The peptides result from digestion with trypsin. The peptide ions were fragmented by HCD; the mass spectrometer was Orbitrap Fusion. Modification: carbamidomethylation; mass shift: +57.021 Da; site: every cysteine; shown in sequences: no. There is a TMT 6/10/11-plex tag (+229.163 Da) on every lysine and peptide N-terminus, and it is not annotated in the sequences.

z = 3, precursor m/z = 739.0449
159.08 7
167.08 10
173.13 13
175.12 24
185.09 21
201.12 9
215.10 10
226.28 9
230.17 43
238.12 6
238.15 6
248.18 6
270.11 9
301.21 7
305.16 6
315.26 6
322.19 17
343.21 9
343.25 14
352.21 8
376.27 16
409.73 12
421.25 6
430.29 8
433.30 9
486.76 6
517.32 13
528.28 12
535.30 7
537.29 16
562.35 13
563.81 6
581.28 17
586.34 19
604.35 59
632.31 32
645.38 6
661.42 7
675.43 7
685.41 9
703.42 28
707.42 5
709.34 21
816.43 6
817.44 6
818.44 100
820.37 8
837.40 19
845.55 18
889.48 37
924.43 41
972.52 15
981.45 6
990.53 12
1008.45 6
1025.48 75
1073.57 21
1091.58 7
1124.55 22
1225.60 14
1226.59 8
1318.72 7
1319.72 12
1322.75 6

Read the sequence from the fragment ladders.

Neutral precursor mass: 2214.113 Da, from m/z 739.0449 at charge 3+.

y series, C-terminal end first, starting from the mass of water plus a proton (19.018):
y1 175.12: +156.10 = R
y2 322.19: +147.07 = F
y3 421.25: +99.06 = V
y4 581.28: +160.03 = C(+57.02)
y5 709.34: +128.06 = Q
y6 837.40: +128.06 = Q
y7 924.43: +87.03 = S
y8 1025.48: +101.05 = T
y9 1124.55: +99.07 = V
y10 1225.60: +101.05 = T
Between the last y ion and the whole peptide (MH+): 989.52 = a stretch of undetermined residues

b ladder as read from the N-terminus, with a proton (1.007) as the base:
b1 343.25: +342.24 = L/I with the terminal +229.16
b2 430.29: +87.04 = S
b3 517.32: +87.03 = S
b4 604.35: +87.03 = S
b5 703.42: +99.07 = V
b6 818.44: +115.02 = D
b7 889.48: +71.04 = A
b8 990.53: +101.05 = T
b9 1091.58: +101.05 = T

The spectrum matches ISSSVDATTVTSQQCVFR, whose calculated mass is 2214.115 Da. The masses do not tell L from I, so that choice is not read from the ladders.

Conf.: confident
Fragment ions: {"internal-TV-CO": 173.13, "y1": 175.12, "internal-TV": 201.12, "internal-VD": 215.10, "cleaved tag": 230.17, "y2-NH3": 305.16, "a1": 315.26, "y2": 322.19, "b1": 343.25, "y3": 421.25, "b2": 430.29, "b3": 517.32, "y4": 581.28, "b4-H2O": 586.34, "b4": 604.35, "b5-H2O": 685.41, "b5": 703.42, "y5": 709.34, "b6": 818.44, "y6-NH3": 820.37, "y6": 837.40, "b7": 889.48, "y7": 924.43, "b8-H2O": 972.52, "b8": 990.53, "y8-NH3": 1008.45, "y8": 1025.48, "b9-H2O": 1073.57, "b9": 1091.58, "y9": 1124.55, "y10": 1225.60}